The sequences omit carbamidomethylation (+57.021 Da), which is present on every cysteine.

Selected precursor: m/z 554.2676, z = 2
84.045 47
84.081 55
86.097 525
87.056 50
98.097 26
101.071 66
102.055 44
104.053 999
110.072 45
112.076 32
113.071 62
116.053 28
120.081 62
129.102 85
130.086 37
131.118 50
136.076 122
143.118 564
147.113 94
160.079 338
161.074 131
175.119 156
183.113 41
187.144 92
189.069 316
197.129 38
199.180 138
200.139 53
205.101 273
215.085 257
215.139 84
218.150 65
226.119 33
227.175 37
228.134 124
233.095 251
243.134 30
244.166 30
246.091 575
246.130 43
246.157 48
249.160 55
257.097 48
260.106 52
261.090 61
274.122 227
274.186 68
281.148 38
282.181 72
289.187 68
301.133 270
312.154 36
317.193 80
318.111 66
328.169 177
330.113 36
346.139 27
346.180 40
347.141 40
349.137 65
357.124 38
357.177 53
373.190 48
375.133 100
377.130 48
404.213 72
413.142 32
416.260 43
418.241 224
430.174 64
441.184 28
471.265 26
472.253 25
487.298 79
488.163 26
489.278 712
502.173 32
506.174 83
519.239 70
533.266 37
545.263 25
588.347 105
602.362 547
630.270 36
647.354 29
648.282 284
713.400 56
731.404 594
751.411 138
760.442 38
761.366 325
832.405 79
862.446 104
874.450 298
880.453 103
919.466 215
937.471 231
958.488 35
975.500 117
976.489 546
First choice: MGGMEIATAAR
ID confidence: 99%
Modifications: none | Precursor error: -0.5 ppm | Share of listed intensity explained: 49% | Backbone bonds with an ion: 10 of 10 | Order not shown by the fragments: none
Fragment annotation: 84.045 is imm E-H2O, 86.097 is imm L/I, 102.055 is imm E, 104.053 is imm M, 161.074 is a2+, 175.119 is y1+, 189.069 is b2+, 215.139 is internal EI-CO, 243.134 is internal EI, 246.091 is b3+, 246.157 is y2+, 261.090 is internal ME, 317.193 is y3+, 318.111 is internal GME, 349.137 is a4+, 375.133 is internal GGME, 377.130 is b4+, 418.241 is y4+, 471.265 is y5-H2O+, 472.253 is y5-NH3+, 488.163 is b5-H2O+, 489.278 is y5+, 506.174 is b5+, 545.263 is prec-H2O++, 602.362 is y6+, 713.400 is y7-H2O+, 731.404 is y7+, 862.446 is y8+, 919.466 is y9+, 976.489 is y10+
Probably co-isolated: MTLIEDDAAK [z=2] - 147.113 is y1+, 218.150 is y2+, 233.095 is b2+, 289.187 is y3+, 346.180 is b3+, 404.213 is y4+, 519.239 is y5+, 648.282 is y6+, 761.366 is y7+, 874.450 is y8+, 975.500 is y9+

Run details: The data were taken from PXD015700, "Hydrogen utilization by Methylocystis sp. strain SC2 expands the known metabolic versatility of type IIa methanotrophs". Source organism: Methylocystis hydrogenophila. Conditions of this sample: strain: SC2; material: cells. Proteolytic enzyme: trypsin. The instrument was Q Exactive.